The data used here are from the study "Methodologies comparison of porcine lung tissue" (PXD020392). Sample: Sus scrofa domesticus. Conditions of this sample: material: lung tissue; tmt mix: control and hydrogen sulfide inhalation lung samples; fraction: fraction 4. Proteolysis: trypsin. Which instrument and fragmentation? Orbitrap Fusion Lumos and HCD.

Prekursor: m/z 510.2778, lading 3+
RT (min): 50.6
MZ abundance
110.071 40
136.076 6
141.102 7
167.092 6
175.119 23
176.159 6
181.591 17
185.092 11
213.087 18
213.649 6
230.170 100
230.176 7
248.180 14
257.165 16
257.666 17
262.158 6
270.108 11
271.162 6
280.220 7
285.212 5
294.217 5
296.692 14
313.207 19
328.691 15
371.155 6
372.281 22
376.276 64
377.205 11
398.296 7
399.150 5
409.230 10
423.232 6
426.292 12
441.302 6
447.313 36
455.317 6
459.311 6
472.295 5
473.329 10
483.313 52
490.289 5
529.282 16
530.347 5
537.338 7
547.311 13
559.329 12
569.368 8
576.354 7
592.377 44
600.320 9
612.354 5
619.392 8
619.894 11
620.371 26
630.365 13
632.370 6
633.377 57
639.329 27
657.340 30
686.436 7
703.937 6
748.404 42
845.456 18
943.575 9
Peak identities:
376.276 → y1+
447.313 → y2+
576.354 → y3+
633.377 → y4+
748.404 → y5+
845.456 → y6+
423.232 → y6++
377.205 → b1+
490.289 → b2+
547.311 → b3+
559.329 → y3-NH3+
426.292 → b2-CH4SO+
483.313 → b3-CH4SO+
620.371 → b4-CH4SO+
270.108 → int. PDG
399.150 → int. PDGE
110.071 → Imm-H
230.170 → whole tag
Peptide matches:
1) (tmt)-M(ox)IGHPDGEAK(tmt)	confident
Molecular formula: C60[13C]8H111N15[15N]2O20S; Theoretical neutral mass: 1527.8121 Da; Explained intensity: 50%; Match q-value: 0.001; Protein match: Protein FAM111A (FAM111A, A0A0B8RZL2); Residues: 454-463; Precursor neutral mass: 1527.812 Da; Peptide ends: one end was not made by the enzyme; Order taken from the database: none